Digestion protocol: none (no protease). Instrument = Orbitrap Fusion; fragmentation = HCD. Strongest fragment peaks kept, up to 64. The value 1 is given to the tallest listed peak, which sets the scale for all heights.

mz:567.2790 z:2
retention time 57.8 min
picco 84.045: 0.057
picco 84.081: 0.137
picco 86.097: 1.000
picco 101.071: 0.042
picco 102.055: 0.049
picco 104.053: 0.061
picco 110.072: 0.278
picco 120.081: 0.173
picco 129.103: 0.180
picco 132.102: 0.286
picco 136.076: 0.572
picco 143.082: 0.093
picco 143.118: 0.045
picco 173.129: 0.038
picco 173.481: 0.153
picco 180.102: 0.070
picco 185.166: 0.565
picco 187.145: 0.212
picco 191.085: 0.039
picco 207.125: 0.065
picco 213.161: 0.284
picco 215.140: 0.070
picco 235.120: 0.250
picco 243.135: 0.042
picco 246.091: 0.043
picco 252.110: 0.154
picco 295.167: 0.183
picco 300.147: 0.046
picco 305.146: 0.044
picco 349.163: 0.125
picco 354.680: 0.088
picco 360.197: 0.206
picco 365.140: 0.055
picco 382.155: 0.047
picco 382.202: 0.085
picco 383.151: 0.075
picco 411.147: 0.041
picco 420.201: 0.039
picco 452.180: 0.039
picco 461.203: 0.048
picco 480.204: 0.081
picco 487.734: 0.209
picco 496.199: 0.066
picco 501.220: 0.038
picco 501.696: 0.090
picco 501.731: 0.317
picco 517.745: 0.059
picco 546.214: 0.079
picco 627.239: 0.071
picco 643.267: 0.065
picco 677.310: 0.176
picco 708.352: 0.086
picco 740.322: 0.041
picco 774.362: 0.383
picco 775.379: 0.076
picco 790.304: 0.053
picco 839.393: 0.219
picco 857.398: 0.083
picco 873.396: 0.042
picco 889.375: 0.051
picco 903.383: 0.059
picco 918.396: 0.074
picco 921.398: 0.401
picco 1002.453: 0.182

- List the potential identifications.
  - VIM(+15.99)PHNMYL (confidence 0.99)

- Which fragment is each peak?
  132.10: y1 +L; 295.17: y2 +Y; 677.31: y5 +HNM; 774.36: y6 +P; 921.40: y7 +M(+15.99); 461.20: y7++; 517.75: y8++ +I; 213.16: b2 +VI; 360.20: b3 +M(+15.99); 708.35: b6 +PHN; 354.68: b6++; 839.39: b7 +M; 420.20: b7++; 1002.45: b8 +Y; 501.73: b8++; 857.40: y7-CH4SO; 185.17: a2; 207.13: internal PH-CO; 235.12: internal PH; 246.09: internal NM; 252.11: internal HN; 349.16: internal PHN; 382.16: internal M(+15.99)PH; 383.15: internal HNM; 480.20: internal PHNM; 496.20: internal M(+15.99)PHN; 546.21: internal HNMY; 643.27: internal PHNMY; 86.10: imm. L/I; 104.05: imm. M; 110.07: imm. H; 136.08: imm. Y

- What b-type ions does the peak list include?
  b2, b3, b6, b7 and b8.

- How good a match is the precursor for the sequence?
  Expected m/z 567.2777; deviation +2.2 ppm.

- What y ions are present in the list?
  y1, y2, y5, y6, y7 and y8.

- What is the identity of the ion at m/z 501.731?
  m/z: 501.731 | Ion: b8++ | Description: the first 8 residues (VIMPHNMY), charge 2+